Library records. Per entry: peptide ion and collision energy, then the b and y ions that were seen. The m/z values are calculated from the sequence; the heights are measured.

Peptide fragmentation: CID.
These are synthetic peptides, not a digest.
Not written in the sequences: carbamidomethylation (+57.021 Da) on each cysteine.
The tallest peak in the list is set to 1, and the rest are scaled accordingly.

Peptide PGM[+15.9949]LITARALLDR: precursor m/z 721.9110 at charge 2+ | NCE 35
290.146[0.041] "y_2"
302.117[0.068] "b_3"
403.230[0.055] "y_3"
407.748[0.027] "y_7++"
415.201[0.082] "b_4"
428.739[0.014] "b_8++"
458.272[0.027] "y_8++"
464.258[0.068] "b_9++"
514.814[0.027] "y_9++"
516.314[0.068] "y_4"
520.800[0.027] "b_10++"
528.285[0.055] "b_5"
571.356[0.096] "y_10++"
577.342[0.041] "b_11++"
587.351[0.192] "y_5"
629.333[0.027] "b_6"
634.855[0.110] "b_12++"
644.874[0.068] "y_11++"
673.385[0.068] "y_12++"
700.370[0.192] "b_7"
743.452[0.027] "y_6"
814.489[0.041] "y_7"
856.471[0.096] "b_8"
915.537[0.027] "y_8"
927.508[0.027] "b_9"
1040.592[0.082] "b_10"
1153.676[0.055] "b_11"
1268.703[1.000] "b_12"

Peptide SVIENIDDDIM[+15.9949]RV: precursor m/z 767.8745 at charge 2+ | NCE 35
274.187[0.130] "y_2"
300.192[0.050] "b_3"
421.223[0.240] "y_3"
429.234[0.110] "b_4"
440.197[0.050] "y_7++"
496.740[0.010] "y_8++"
534.307[0.150] "y_4"
543.277[0.110] "b_5"
618.282[0.080] "y_10++"
649.334[0.190] "y_5"
656.361[0.270] "b_6"
674.824[0.650] "y_11++"
709.335[0.880] "b_12++"
724.359[0.110] "y_12++"
879.388[1.000] "y_7"
886.415[0.080] "b_8"
992.472[0.310] "y_8"
1001.442[0.070] "b_9"
1106.515[0.410] "y_9"
1114.526[0.140] "b_10"
1235.557[0.220] "y_10"
1261.562[0.120] "b_11"
1348.641[0.060] "y_11"

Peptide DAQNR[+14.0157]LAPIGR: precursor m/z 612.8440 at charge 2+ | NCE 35
232.140[0.010] "y_2"
398.761[0.020] "y_7++"
440.735[0.020] "b_8++"
442.277[0.090] "y_4"
455.783[0.020] "y_8++"
497.277[0.010] "b_9++"
513.314[0.080] "y_5"
519.812[0.020] "y_9++"
525.788[0.020] "b_10++"
555.331[1.000] "y_10++"
599.290[0.020] "b_5"
626.398[0.070] "y_6"
712.374[0.020] "b_6"
783.411[0.110] "b_7"
993.548[0.030] "b_9"
1050.569[0.050] "b_10"

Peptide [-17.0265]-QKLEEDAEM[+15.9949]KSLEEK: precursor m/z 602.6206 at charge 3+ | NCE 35
240.134[0.200] "b_2"
241.634[0.050] "b_4++"
259.645[0.040] "y_4++"
276.155[0.290] "y_2"
353.218[0.150] "b_3"
367.208[0.010] "y_6++"
399.187[0.020] "b_7++"
405.198[0.030] "y_3"
440.726[0.300] "y_7++"
463.709[0.020] "b_8++"
482.261[0.110] "b_4"
505.247[0.040] "y_8++"
518.282[0.060] "y_4"
537.226[0.010] "b_9++"
540.766[0.520] "y_9++"
605.314[0.060] "y_5"
611.304[0.060] "b_5"
644.790[0.040] "b_11++"
662.800[0.450] "y_11++"
701.332[0.040] "b_12++"
726.330[0.320] "b_6"
727.322[0.660] "y_12++"
733.409[0.180] "y_6"
765.853[0.330] "b_13++"
783.864[1.000] "y_13++"
797.368[0.080] "b_7"
830.375[0.070] "b_14++"
880.444[0.050] "y_7"
926.410[0.150] "b_8"
1009.487[0.040] "y_8"
1073.446[0.050] "b_9"
1080.524[0.010] "y_9"
1201.541[0.010] "b_10"

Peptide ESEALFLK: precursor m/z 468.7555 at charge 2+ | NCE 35
147.113[0.076] "y_1"
217.082[0.519] "b_2"
260.197[0.152] "y_2"
346.124[0.025] "b_3"
360.718[0.076] "y_6++"
407.265[1.000] "y_3"
520.349[0.215] "y_4"
591.386[0.114] "y_5"
677.314[0.025] "b_6"
720.429[0.696] "y_6"
790.398[0.063] "b_7"

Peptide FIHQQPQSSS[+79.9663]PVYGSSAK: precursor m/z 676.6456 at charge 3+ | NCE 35
218.150[0.010] "y_2"
225.121[0.010] "y_5++"
305.182[0.060] "y_3"
306.653[0.020] "y_6++"
327.672[0.010] "b_5++"
356.187[0.020] "y_7++"
376.198[0.050] "b_6++"
392.214[0.060] "y_4"
398.219[0.080] "b_3"
404.714[0.580] "y_8++"
440.227[0.530] "b_7++"
449.235[0.400] "y_5"
483.743[0.540] "b_8++"
488.213[0.090] "y_9++"
526.277[0.080] "b_4"
527.259[0.180] "b_9++"
531.729[0.160] "y_10++"
575.245[0.360] "y_11++"
610.758[0.110] "b_10++"
612.299[0.810] "y_6"
639.274[0.160] "y_12++"
654.336[1.000] "b_5"
659.285[0.470] "b_11++"
687.800[0.610] "y_13++"
708.819[0.240] "b_12++"
711.367[0.090] "y_7"
751.389[0.050] "b_6"
751.830[0.030] "y_14++"
790.351[0.140] "b_13++"
808.420[0.570] "y_8"
815.859[0.030] "y_15++"
818.861[0.070] "b_14++"
862.377[0.020] "b_15++"
879.447[0.230] "b_7"
884.389[0.150] "y_16++"
905.893[0.010] "b_16++"
940.931[0.010] "y_17++"
941.412[0.040] "b_17++"
966.479[0.150] "b_8"
975.418[0.120] "y_9"
1053.511[0.070] "b_9"
1062.450[0.110] "y_10"
1149.482[0.140] "y_11"
1220.510[0.020] "b_10"

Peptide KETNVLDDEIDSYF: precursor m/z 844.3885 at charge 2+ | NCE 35
329.150[0.203] "y_2"
359.193[0.027] "b_3"
416.182[0.041] "y_3"
473.235[0.122] "b_4"
531.209[0.095] "y_4"
572.304[0.432] "b_5"
636.801[0.054] "b_11++"
644.293[0.095] "y_5"
680.317[0.270] "b_12++"
685.388[0.487] "b_6"
761.849[1.000] "b_13++"
773.335[0.068] "y_6"
800.415[0.311] "b_7"
888.362[0.081] "y_7"
915.442[0.176] "b_8"
1003.389[0.149] "y_8"
1044.484[0.230] "b_9"
1116.473[0.338] "y_9"
1157.568[0.567] "b_10"
1215.542[0.068] "y_10"
1272.595[0.270] "b_11"
1329.584[0.014] "y_11"
1359.627[0.406] "b_12"
1522.691[0.041] "b_13"

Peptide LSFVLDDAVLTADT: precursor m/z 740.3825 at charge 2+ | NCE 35
235.092[0.060] "y_2"
306.130[0.140] "y_3"
348.192[0.150] "b_3"
407.177[0.390] "y_4"
447.260[0.260] "b_4"
520.261[0.710] "y_5"
560.344[0.320] "b_5"
619.330[0.200] "y_6"
675.371[0.260] "b_6"
690.367[0.320] "y_7"
790.398[0.100] "b_7"
805.394[0.110] "y_8"
861.435[0.220] "b_8"
920.421[0.380] "y_9"
960.504[1.000] "b_9"
1033.505[0.300] "y_10"
1073.588[0.890] "b_10"
1132.573[0.100] "y_11"
1174.635[0.700] "b_11"
1245.672[0.130] "b_12"
1279.642[0.020] "y_12"
1360.699[0.080] "b_13"